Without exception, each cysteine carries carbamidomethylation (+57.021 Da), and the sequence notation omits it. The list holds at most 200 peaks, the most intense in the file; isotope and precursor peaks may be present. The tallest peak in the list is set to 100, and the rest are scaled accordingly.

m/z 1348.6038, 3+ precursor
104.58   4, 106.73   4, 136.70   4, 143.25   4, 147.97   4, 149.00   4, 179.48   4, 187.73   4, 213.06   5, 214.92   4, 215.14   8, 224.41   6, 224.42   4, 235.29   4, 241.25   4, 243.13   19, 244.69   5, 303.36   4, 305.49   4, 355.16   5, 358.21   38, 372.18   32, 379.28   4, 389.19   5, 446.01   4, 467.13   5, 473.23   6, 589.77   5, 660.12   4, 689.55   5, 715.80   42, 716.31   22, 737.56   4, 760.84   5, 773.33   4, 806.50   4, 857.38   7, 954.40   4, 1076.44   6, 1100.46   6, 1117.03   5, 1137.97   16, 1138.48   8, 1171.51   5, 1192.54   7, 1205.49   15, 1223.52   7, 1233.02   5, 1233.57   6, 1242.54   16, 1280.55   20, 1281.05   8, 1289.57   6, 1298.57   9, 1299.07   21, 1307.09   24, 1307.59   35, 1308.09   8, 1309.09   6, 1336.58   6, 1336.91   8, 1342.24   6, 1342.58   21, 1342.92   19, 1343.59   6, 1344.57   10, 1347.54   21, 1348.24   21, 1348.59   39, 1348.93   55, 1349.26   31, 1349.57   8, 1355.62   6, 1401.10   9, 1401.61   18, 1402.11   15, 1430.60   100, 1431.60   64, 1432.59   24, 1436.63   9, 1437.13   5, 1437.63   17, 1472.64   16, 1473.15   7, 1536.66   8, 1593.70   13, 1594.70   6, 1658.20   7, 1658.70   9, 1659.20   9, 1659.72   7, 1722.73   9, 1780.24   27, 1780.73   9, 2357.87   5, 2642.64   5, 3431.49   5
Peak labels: y14 = 1430.60, y14+i = 1431.60, y14^2 = 715.80, y3 = 358.21, b23^2+i = 1307.59, b3 = 372.18, b23^2 = 1307.09, y14^2+i = 716.31, b23-NH3^2+i = 1299.07, precursor-NH3^3 = 1342.58, b2 = 243.13, precursor-NH3^3+i = 1342.92, y26^2+i = 1401.61, y27^2+2i = 1437.63, y21^2 = 1137.97, b11 = 1242.54, y11 = 1205.49, y26^2+2i = 1402.11, y30^2 = 1593.70, y25^2 = 1344.57, y31^2+2i = 1659.20, y27^2 = 1436.63, y31^2+i = 1658.70, y26^2 = 1401.10, b23-NH3^2 = 1298.57, y21^2+i = 1138.48, a2 = 215.14, b23^2+2i = 1308.09, y29^2 = 1536.66, y31^2 = 1658.20, y31^2+3i = 1659.72, b7 = 857.38, y4 = 473.23, precursor-H2O^3 = 1342.24, b9 = 1100.46, b22-H2O^2 = 1233.57, y10 = 1076.44, b12 = 1355.62, y27^2+i = 1437.13, b10 = 1171.51, int. EPGA = 355.16, y7 = 773.33, b8-NH3 = 954.40
Proposed peptides:
- IEELDQENEAALENGIKNEENTEPGAESSENADDPNK with an M+1 precursor | 85%
Calculated mass: 4041.7683 Da | Matched intensity: 59% | Bond coverage: 16 of 36 | Source protein: Matrin-3 (MATR3, P43243) | Species: Homo sapiens | Neutral mass: 4042.790 Da (M+1 peak) | Residues whose order the peaks leave open: I1-E2, L4-Q6, E13-I16, K17-E23, P24-A26, S28-E30, N31-D33, P35-K37

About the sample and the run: The sample was sourced from Homo sapiens. The sample: material: cells; strain: 143B.TK- and its rho0 derivative (mixed); method: SILAC labelling, Q Exactive; silac mix: rho0 cells versus parental 143B.TK- cells; fraction: pH 3. The protease here was trypsin. Tandem mass spectra were obtained by HCD.